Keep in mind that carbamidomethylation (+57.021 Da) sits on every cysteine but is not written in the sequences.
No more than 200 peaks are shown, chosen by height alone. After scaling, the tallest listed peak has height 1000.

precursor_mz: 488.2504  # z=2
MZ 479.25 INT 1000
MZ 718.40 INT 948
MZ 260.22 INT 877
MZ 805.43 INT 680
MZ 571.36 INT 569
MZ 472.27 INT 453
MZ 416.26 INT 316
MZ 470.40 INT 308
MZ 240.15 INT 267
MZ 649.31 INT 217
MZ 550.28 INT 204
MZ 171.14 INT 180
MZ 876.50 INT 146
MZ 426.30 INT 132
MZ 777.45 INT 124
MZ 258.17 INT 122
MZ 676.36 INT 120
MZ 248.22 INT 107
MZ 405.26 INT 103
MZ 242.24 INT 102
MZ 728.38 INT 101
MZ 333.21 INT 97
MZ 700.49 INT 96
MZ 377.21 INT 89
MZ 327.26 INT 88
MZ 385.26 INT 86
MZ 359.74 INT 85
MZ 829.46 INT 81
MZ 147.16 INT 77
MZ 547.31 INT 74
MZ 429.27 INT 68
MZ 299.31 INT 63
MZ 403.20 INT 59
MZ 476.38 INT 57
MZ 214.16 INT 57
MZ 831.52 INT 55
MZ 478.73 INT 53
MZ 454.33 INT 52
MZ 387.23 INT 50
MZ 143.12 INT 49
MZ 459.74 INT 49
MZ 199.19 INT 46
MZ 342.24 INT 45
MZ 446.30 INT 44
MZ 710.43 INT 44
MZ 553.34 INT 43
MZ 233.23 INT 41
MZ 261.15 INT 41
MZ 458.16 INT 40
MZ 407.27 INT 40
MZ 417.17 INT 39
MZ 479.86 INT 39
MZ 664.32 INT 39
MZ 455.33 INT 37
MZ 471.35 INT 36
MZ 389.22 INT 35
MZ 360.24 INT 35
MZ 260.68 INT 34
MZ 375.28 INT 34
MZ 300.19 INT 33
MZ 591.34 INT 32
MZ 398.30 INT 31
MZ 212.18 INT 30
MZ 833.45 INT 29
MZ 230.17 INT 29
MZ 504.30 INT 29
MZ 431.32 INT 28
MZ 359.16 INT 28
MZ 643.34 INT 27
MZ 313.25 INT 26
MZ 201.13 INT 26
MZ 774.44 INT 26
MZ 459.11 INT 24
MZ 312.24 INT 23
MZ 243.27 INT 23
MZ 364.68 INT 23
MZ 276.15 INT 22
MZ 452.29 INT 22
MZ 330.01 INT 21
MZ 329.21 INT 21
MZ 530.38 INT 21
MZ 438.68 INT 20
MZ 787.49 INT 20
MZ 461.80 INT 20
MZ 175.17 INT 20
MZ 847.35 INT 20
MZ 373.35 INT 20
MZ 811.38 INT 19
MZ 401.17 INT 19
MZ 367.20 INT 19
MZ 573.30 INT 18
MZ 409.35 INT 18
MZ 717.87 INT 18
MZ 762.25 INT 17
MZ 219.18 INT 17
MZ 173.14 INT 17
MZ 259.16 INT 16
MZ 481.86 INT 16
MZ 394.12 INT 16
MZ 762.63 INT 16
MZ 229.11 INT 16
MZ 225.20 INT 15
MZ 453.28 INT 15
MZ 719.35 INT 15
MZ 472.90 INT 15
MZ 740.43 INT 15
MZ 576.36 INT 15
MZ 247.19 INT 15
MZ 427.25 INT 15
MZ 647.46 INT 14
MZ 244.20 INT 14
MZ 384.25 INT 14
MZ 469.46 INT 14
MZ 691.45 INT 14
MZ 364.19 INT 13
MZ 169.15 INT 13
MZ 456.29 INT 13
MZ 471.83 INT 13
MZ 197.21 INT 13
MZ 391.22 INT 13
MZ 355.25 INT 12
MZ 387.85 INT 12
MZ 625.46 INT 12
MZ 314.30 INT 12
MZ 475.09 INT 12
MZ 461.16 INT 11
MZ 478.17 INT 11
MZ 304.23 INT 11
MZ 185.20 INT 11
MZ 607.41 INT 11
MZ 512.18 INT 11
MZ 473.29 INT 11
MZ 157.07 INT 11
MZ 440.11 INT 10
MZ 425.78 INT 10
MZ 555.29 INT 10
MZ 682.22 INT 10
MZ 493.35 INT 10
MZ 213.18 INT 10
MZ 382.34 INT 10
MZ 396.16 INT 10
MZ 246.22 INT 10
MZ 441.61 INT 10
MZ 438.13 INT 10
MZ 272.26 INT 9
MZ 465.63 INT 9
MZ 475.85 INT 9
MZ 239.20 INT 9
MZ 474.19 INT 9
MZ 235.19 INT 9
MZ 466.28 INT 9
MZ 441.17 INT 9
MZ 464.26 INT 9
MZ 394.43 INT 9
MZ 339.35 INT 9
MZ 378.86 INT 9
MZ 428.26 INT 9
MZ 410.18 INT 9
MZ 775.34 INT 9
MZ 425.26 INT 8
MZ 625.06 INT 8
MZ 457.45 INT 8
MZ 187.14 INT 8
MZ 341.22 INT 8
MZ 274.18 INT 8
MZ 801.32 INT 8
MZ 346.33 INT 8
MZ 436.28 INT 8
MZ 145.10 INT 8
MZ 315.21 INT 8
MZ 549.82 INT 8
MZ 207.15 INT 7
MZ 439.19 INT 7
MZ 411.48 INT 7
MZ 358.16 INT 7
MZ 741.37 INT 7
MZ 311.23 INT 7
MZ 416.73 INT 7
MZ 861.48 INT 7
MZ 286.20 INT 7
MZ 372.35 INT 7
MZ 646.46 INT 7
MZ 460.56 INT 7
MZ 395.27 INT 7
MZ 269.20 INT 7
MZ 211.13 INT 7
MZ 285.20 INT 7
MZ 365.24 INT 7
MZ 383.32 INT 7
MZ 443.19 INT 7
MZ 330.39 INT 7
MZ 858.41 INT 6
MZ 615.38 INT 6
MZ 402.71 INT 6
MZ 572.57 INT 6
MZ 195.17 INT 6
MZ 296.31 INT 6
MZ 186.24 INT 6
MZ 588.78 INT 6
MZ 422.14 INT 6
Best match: VAEETIGEK (prob. 99%)
Modified residues: none
Calculated monoisotopic mass: 974.4920 Da
Explained intensity: 26%
Bonds covered: 8 of 8
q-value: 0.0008
Protein: HAD-like domain-containing protein (AB1Y20_014827, A0AB34JVD6)
Position in protein: 270-278
Observed mass: 974.486 Da
Order taken from the database: none
Annotated peaks: a_2 (143.12) | y_1 (147.16) | b_2 (171.14) | y_2-H2O (258.17) | y_2 (276.15) | b_3 (300.19) | y_3 (333.21) | y_4 (446.30) | prec-H2O 2+ (479.25) | y_5 (547.31) | b_6 (643.34) | y_6 (676.36) | b_7 (700.49) | y_7-H2O (787.49) | y_7 (805.43) | b_8 (829.46) | y_8 (876.50)

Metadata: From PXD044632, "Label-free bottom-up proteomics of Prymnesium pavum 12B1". This one is from Prymnesium parvum. Enzyme used for proteolysis: trypsin. Instrument used: Orbitrap Fusion. Fragmentation used: CID. Fragment m/z values are accurate only to about 0.5.